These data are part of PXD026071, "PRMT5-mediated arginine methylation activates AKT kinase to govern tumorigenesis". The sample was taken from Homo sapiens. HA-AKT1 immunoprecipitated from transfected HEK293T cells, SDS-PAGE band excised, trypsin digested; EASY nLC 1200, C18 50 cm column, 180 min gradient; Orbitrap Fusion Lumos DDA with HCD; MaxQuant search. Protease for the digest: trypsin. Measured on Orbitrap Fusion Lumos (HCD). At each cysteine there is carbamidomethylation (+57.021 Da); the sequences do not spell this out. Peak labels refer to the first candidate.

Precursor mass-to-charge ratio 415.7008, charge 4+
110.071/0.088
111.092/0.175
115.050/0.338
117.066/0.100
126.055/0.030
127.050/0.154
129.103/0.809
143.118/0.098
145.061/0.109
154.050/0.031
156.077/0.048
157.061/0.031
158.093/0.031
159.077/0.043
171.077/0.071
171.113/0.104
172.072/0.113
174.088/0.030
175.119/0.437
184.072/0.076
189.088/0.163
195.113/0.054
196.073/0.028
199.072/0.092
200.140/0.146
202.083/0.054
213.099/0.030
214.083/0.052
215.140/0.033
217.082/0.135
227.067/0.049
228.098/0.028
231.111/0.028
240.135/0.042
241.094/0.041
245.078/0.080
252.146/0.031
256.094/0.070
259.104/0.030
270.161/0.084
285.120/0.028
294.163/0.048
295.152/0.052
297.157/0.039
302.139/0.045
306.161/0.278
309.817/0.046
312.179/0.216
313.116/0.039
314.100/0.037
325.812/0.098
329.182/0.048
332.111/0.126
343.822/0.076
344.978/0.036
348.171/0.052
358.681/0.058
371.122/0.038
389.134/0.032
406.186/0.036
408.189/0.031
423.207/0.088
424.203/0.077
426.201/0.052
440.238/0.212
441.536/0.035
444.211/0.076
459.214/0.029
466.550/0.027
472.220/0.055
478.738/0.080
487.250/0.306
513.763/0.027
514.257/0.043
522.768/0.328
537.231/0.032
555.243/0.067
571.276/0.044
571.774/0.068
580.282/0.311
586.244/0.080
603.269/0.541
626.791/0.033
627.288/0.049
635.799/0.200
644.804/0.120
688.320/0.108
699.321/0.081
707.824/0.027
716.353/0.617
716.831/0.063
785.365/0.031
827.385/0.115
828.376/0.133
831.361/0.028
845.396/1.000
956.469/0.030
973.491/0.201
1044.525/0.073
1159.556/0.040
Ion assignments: 175.119 -> y1 +R; 312.179 -> y2 +H; 440.238 -> y3 +Q; 603.269 -> y4 +M[+31.9898]; 302.139 -> y4^2; 716.353 -> y5 +I; 358.681 -> y5^2; 845.396 -> y6 +E; 973.491 -> y7 +K; 487.250 -> y7^2; 1044.525 -> y8 +A; 522.768 -> y8^2; 1159.556 -> y9 +D; 580.282 -> y9^2; 644.804 -> y10^2 +E; 688.320 -> y11^2 +S; 459.214 -> y11^3; 716.831 -> y12^2 +G; 171.113 -> b2 +LG; 158.093 -> y1-NH3; 295.152 -> y2-NH3; 586.244 -> y4-NH3; 699.321 -> y5-NH3; 827.385 -> y6-H2O; 828.376 -> y6-NH3; 956.469 -> y7-NH3; 478.738 -> y7-NH3^2; 513.763 -> y8-H2O^2; 514.257 -> y8-NH3^2; 571.276 -> y9-H2O^2; 571.774 -> y9-NH3^2; 635.799 -> y10-H2O^2; 707.824 -> y12-H2O^2; 143.118 -> a2; 200.140 -> a3; 115.050 -> internal-GG; 117.066 -> internal-GS-CO; 127.050 -> internal-GS-H2O; 145.061 -> internal-GS; 172.072 -> internal-GGG; 184.072 -> internal-GGS-H2O; 189.088 -> internal-SE-CO; 199.072 -> internal-SE-H2O; 202.083 -> internal-GGS; 217.082 -> internal-SE; 227.067 -> internal-ED-H2O; 245.078 -> internal-ED; 259.104 -> internal-GGGS; 314.100 -> internal-SED-H2O; 329.182 -> internal-AKE; 332.111 -> internal-SED; 389.134 -> internal-GSED; 444.211 -> internal-EDAK; 110.071 -> H immonium
First choice: LGGGSEDAKEIM[+31.9898]QHR
Assignment confidence: strong, 90%
Next best: nothing close
Error: +3.5 ppm
Species: Homo sapiens
Residues whose order the peaks leave open: L1-G2